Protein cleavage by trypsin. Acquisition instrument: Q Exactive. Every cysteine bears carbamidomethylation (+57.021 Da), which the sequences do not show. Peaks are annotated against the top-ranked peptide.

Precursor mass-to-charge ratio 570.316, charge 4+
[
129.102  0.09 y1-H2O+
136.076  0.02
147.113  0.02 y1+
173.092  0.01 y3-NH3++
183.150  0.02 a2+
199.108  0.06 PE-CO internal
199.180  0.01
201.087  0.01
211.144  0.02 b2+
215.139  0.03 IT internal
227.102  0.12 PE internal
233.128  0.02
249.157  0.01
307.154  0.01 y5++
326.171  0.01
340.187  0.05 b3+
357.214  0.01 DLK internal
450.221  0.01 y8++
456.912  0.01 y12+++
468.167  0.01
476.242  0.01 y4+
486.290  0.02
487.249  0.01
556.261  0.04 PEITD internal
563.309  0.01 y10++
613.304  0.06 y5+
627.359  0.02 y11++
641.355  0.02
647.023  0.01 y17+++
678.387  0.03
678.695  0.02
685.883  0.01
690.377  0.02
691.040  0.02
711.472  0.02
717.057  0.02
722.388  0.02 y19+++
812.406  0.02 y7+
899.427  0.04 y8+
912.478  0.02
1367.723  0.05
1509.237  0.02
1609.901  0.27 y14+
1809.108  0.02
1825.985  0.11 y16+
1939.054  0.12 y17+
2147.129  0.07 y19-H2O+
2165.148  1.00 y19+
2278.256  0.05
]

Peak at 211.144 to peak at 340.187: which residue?
A gap of 129.043 fits glutamate (E), residue mass 129.043.

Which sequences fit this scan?
LPEITDLKDKLISAQHNQSK, probability 99%

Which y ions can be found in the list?
y1, y4, y5, y7, y8, y10, y11, y12, y14, y16, y17 and y19.

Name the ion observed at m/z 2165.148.
The identity of the m/z 2165.148 peak is y19+: the last 19 residues (PEITDLKDKLISAQHNQSK), charge 1+.